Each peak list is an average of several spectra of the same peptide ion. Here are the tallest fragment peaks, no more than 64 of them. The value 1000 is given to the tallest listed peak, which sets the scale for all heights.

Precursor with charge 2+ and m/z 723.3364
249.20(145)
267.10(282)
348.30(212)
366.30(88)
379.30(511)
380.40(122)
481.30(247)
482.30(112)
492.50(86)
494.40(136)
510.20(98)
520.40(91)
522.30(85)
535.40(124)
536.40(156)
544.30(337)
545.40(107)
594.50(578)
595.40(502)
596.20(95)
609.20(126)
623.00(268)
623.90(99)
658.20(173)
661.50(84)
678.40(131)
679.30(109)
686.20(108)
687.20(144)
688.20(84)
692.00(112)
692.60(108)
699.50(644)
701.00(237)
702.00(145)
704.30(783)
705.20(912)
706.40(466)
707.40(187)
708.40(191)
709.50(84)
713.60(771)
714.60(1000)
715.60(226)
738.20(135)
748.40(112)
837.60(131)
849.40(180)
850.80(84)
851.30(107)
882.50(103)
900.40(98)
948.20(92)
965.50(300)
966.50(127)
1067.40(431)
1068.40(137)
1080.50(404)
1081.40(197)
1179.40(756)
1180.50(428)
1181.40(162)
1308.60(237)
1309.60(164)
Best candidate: HEVDQELTDGFR 99%
Modifications: none
Protein match: Torsin-1A-interacting protein 1 (Tor1aip1, Q5PQX1)
What each peak is:
* 249.20 = b2-H2O+
* 267.10 = b2+
* 366.30 = b3+
* 379.30 = y3+
* 380.40 = y3+ isotope
* 481.30 = b4+
* 494.40 = y4+
* 609.20 = b5+
* 708.40 = y6+
* 709.50 = y6+ isotope
* 714.60 = parent-H2O++
* 738.20 = b6+
* 851.30 = b7+
* 965.50 = y8+
* 966.50 = y8+ isotope
* 1067.40 = b9+
* 1068.40 = b9+ isotope
* 1080.50 = y9+
* 1081.40 = y9+ isotope
* 1179.40 = y10+
* 1180.50 = y10+ isotope
* 1308.60 = y11+
* 1309.60 = y11+ isotope

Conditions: Sample origin: Rattus norvegicus. Precursor fragmentation: CID. Fragment masses are of low resolution, good to about 0.5 m/z.